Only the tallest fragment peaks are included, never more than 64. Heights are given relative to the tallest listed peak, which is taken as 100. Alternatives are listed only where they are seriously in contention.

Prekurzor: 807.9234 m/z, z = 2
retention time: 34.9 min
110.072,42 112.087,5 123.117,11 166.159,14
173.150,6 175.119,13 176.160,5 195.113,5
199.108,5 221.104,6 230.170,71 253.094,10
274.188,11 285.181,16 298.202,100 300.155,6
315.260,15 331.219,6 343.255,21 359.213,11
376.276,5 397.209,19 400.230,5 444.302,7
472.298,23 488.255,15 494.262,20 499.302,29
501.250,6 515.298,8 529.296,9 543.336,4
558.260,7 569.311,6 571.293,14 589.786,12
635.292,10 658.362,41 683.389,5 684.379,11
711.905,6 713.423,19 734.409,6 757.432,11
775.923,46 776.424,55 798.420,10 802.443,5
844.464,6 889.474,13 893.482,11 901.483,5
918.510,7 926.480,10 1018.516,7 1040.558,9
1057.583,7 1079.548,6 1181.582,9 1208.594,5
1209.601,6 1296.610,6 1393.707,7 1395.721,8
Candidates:
* [TMT6plex]-LEADVSGRP[Oxidation]PPTM, probability 30%
* [TMT6plex]-LEADVSGRPP[Oxidation]PTM, probability 30%
* [TMT6plex]-LEADVSGRPPP[Oxidation]TM, probability 30%
* [TMT6plex]-LEADVSGRPPPTM[Oxidation], probability 5%
Protein match: Titin (Ttn, A2ASS6)
Residues: 23270-23282
Species: Mus musculus
Observed mass: 1613.832 Da
Peak identities (best match): imm. R-NH3 at 112.087, intact tag at 230.170, a1+ at 315.260, b1+ at 343.255, a2+ at 444.302, b2+ at 472.298, b8++ at 529.296, b3+ at 543.336, y5+ at 558.260, b4+ at 658.362, b5+ at 757.432, b6+ at 844.464, b7+ at 901.483, b8-NH3+ at 1040.558, b8+ at 1057.583

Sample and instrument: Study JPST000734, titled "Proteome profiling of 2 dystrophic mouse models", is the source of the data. The specimen is from Mus musculus. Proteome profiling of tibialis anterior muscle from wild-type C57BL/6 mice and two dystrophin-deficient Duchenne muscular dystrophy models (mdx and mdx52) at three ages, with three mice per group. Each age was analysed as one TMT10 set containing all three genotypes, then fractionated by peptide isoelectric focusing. Recorded for this sample: strain: C57BL/6 background; material: tibialis anterior muscle; health: mixed: healthy and Duchenne muscular dystrophy models; multiplexed genotypes: wild type, mdx, mdx52 (3 mice each); fraction: IEF fraction 27. The peptides result from digestion with trypsin. For these measurements the instrument was Q Exactive and fragmentation was done by HCD.